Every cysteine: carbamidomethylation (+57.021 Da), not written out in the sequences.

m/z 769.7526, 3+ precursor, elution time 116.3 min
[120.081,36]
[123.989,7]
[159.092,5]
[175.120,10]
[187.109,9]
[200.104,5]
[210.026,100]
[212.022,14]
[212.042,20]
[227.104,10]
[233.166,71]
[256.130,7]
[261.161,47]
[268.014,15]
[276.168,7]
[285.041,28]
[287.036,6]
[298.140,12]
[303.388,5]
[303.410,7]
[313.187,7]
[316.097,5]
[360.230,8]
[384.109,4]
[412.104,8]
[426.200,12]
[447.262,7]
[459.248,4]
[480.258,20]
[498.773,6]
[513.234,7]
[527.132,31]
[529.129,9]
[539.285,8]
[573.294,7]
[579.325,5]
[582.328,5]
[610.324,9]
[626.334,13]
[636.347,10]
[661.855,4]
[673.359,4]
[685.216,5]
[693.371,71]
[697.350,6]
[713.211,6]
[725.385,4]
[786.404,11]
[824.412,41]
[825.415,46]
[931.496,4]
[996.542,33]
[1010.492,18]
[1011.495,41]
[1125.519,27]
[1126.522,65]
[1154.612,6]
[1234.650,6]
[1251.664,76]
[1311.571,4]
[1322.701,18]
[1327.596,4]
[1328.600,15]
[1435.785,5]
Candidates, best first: {"FIVSPEAQLAPGTPLNVNHFR": "99%"}
Chemical formula: C106H163N29O29
Error: +8.1 ppm
Explained intensity: 37%
Bond coverage: 13 of 20
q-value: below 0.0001
Protein match: Large ribosomal subunit protein uL3m (mRpL3, Q9VXQ0)
Species: Drosophila melanogaster
Measured neutral mass: 2306.236 Da
Assigned peaks: 175.120 y1+ +R, 459.248 y3+ +HF, 573.294 y4+ +N, 786.404 y6+ +NV, 996.542 y8+ +PL, 498.773 y8++, 1154.612 y10+ +GT, 1251.664 y11+ +P, 626.334 y11++, 1322.701 y12+ +A, 661.855 y12++, 1435.785 y13+ +L, 261.161 b2+ +FI, 360.230 b3+ +V, 447.262 b4+ +S, 673.359 b6+ +PE, 233.166 a2+, 256.130 internal-PGT, 298.140 internal-PEA, 313.187 internal-AQL, 426.200 internal-PEAQ, 539.285 internal-PEAQL, 610.324 internal-PEAQLA, 120.081 Imm-F

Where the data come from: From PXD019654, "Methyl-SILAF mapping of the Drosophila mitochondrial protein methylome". Organism: Drosophila melanogaster. Enzyme used for proteolysis: trypsin. Fragmentation was carried out by HCD.